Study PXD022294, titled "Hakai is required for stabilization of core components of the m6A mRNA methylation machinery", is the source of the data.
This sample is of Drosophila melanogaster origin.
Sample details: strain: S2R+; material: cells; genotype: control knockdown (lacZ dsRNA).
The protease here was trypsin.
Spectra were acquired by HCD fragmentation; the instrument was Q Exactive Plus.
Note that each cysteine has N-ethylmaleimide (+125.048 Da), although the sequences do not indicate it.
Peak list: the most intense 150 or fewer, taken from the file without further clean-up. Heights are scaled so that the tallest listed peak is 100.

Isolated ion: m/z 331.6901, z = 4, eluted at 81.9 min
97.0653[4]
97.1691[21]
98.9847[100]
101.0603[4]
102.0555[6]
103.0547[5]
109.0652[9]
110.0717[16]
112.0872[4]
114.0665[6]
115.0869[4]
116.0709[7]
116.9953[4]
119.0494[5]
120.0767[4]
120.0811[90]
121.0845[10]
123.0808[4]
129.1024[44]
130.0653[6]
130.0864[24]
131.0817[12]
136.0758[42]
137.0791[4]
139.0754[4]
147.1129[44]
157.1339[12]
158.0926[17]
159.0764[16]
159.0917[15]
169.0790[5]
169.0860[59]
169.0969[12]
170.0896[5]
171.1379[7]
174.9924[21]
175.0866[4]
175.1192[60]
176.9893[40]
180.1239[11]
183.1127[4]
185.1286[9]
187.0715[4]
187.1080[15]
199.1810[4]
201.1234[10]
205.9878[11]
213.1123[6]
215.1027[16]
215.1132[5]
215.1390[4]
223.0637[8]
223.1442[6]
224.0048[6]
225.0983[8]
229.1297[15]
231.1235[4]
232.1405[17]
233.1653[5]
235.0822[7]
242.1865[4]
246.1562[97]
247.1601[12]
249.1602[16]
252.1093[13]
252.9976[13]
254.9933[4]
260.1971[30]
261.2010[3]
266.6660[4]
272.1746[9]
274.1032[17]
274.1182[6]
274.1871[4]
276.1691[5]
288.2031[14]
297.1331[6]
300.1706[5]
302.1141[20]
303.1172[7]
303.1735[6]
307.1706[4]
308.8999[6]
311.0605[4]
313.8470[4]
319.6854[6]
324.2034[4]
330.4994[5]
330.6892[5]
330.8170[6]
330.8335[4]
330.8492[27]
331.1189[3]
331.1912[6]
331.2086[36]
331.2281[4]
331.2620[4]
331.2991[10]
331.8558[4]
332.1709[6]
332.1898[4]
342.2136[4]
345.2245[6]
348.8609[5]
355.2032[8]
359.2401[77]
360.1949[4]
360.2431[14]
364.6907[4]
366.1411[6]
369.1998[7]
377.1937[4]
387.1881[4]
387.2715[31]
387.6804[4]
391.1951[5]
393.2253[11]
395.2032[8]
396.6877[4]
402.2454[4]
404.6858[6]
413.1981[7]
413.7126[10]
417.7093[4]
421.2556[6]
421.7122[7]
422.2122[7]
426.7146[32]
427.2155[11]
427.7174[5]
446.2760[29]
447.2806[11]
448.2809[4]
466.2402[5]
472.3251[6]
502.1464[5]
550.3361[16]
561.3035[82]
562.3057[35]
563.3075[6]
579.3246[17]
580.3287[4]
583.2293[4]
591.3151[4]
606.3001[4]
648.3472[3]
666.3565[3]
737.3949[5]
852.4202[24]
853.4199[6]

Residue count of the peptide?
The peptide has 12 residues.

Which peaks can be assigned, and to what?
246.1562: y2, 359.2401: y3, 175.1192: y1, 426.7146: b8²⁺, 852.4202: b8, 579.3246: b5, 274.1032: internal SAD, 158.0926: y1-NH3, 110.0717: immonium H, 229.1297: y2-NH3, 360.2431: y3 iso1, 247.1601: y2 iso1, 180.1239: y3²⁺, 427.2155: b8²⁺ iso1, 395.2032: b3, 369.1998: b7²⁺, 853.4199: b8 iso1, 102.0555: immonium E, 472.3251: y4, 427.7174: b8²⁺ iso2, 466.2402: b4, 737.3949: b7, 417.7093: b8-H2O²⁺, 112.0872: immonium R-NH3, 342.2136: y3-NH3, 387.1881: internal ISAD, 580.3287: b5 iso1, 377.1937: b3-H2O, 666.3565: b6, 648.3472: b6-H2O

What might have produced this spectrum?
KHEAISADILAR 0.99

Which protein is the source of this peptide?
Karst, isoform E (kst, A8JNJ6), residues 485 to 496.

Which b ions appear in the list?
b3, b4, b5, b6, b7 and b8.

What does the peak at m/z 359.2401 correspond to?
The ion y3 accounts for m/z 359.2401: the last 3 residues (LAR), charge 1+.